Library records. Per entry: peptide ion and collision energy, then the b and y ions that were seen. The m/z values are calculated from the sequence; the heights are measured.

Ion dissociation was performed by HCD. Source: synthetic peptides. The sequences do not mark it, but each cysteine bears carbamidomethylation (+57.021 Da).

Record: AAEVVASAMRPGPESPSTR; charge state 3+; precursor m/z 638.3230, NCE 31
143.081 | 170 [b(2)]
175.119 | 30 [y(1)]
272.124 | 290 [b(3)]
371.193 | 160 [b(4)]
460.251 | 10 [y(4)]
464.230 | 20 [y(9)++]
470.261 | 40 [b(5)]
541.298 | 10 [b(6)]
542.284 | 40 [b(11)++]
547.283 | 60 [y(5)]
607.801 | 120 [y(11)++]
643.320 | 150 [y(12)++]
686.836 | 519 [y(13)++]
722.354 | 999 [y(14)++]
771.888 | 969 [y(15)++]
821.422 | 310 [y(16)++]
885.944 | 100 [y(17)++]
927.453 | 100 [y(9)]

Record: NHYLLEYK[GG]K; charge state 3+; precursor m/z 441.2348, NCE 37
147.113 | 80 [y(1)]
252.109 | 759 [b(2)]
389.251 | 200 [y(2)]
415.172 | 999 [b(3)]
528.257 | 400 [b(4)]
552.314 | 120 [y(3)]
641.341 | 60 [b(5)]
681.357 | 50 [y(4)]
770.383 | 20 [b(6)]
794.441 | 10 [y(5)]

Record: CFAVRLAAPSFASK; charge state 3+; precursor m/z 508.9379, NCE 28
147.113 | 50 [y(1)]
234.145 | 60 [y(2)]
305.182 | 30 [y(3)]
308.106 | 90 [b(2)]
317.660 | 40 [b(5)++]
318.671 | 190 [y(6)++]
354.190 | 20 [y(7)++]
374.202 | 60 [b(6)++]
379.143 | 50 [b(3)]
409.721 | 90 [b(7)++]
445.239 | 40 [b(8)++]
452.250 | 40 [y(4)]
524.301 | 60 [y(10)++]
537.282 | 20 [b(10)++]
539.282 | 50 [y(5)]
573.835 | 160 [y(11)++]
609.354 | 999 [y(12)++]
634.313 | 20 [b(5)]
636.335 | 250 [y(6)]
646.334 | 10 [b(12)++]
682.888 | 290 [y(13)++]
707.372 | 80 [y(7)]
747.397 | 10 [b(6)]
778.409 | 30 [y(8)]
818.434 | 40 [b(7)]
889.471 | 70 [b(8)]
891.493 | 10 [y(9)]

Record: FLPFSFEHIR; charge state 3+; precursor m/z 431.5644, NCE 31
175.119 | 160 [y(1)]
213.135 | 50 [y(3)++]
261.160 | 110 [b(2)]
277.656 | 10 [y(4)++]
288.203 | 110 [y(2)]
351.190 | 70 [y(5)++]
394.706 | 170 [y(6)++]
425.262 | 280 [y(3)]
468.240 | 180 [y(7)++]
516.767 | 140 [y(8)++]
554.305 | 210 [y(4)]
701.373 | 280 [y(5)]
788.405 | 999 [y(6)]
935.473 | 500 [y(7)]